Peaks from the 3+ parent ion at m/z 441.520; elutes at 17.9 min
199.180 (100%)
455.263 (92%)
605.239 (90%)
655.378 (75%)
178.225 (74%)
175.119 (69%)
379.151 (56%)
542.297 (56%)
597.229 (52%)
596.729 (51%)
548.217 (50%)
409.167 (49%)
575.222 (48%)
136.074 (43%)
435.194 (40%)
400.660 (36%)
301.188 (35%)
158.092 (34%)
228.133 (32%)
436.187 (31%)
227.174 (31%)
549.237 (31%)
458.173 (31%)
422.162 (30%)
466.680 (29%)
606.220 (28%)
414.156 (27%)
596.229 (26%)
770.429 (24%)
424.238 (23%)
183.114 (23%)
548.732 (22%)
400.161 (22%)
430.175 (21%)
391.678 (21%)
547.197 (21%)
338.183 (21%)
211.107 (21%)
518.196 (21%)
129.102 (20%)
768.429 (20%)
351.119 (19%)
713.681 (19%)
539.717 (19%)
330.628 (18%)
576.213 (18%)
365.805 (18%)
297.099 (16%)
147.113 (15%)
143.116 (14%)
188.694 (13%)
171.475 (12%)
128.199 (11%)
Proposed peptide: LNYDVNNNYR, carrying a calcium ion in place of two protons (+37.947 Da) at an undetermined site
Confidence: 90%
Labelled peaks: imm. Y 136.07, y1-NH3 158.09, y1 175.12, b2-NH3 211.11, b2 228.13, y2 338.18, y3-NH3 435.19, y7-NH3++ 458.17, y7++ 466.68, y8++ 548.22, y4-NH3 549.24, y9-H2O++ 596.23, y9-NH3++ 596.73, y9-NH3++ 13C 597.23, y9++ 605.24

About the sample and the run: This one is from Pyropia haitanensis. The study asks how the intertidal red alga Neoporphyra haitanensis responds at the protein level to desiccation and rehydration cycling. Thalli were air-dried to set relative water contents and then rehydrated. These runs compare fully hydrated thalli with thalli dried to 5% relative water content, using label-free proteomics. Digestion protease: trypsin. Acquired on Orbitrap Fusion Lumos with HCD.